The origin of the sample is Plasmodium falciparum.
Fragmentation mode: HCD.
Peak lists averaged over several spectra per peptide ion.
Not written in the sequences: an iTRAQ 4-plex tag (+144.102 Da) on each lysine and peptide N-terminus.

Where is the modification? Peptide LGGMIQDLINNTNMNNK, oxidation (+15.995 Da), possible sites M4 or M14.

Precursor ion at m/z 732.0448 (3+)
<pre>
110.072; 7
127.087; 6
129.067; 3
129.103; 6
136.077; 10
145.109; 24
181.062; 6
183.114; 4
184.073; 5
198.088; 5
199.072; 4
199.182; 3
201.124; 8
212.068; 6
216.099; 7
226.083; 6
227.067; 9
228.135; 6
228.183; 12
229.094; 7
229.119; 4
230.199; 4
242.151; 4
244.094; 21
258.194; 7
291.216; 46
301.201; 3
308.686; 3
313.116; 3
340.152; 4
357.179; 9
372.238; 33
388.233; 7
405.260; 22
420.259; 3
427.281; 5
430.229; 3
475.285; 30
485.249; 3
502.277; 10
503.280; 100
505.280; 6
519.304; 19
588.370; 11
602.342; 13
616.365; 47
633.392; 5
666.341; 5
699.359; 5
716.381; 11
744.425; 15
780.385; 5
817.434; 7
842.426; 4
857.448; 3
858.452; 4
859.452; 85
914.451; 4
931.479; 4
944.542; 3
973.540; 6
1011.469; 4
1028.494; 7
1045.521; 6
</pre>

The site of modification is M14; the peptide is LGGMIQDLINNTNM(+15.99)NNK. The assignment to M14 agrees with b4 at 503.280, b5 at 616.365 and b7 at 859.452, while the assignment to M4 does not.

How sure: secure
Peak assignments: 291.216 y1; 405.260 y2; 519.304 y3; 666.341 y4; 780.385 y5; 258.194 b1; 372.238 b3; 503.280 b4; 616.365 b5; 744.425 b6; 859.452 b7; 388.233 y2-NH3; 502.277 y3-NH3; 602.342 y4-CH4SO; 716.381 y5-CH4SO; 817.434 y6-CH4SO; 931.479 y7-CH4SO; 1045.521 y8-CH4SO; 842.426 b7-NH3; 230.199 a1; 475.285 a4; 588.370 a5; 198.088 int. NT-H2O; 201.124 int. DL-CO; 216.099 int. NT; 228.135 int. IN; 229.094 int. NN; 229.119 int. DL; 242.151 int. IQ; 244.094 int. QD; 357.179 int. IQD; 145.109 cleaved tag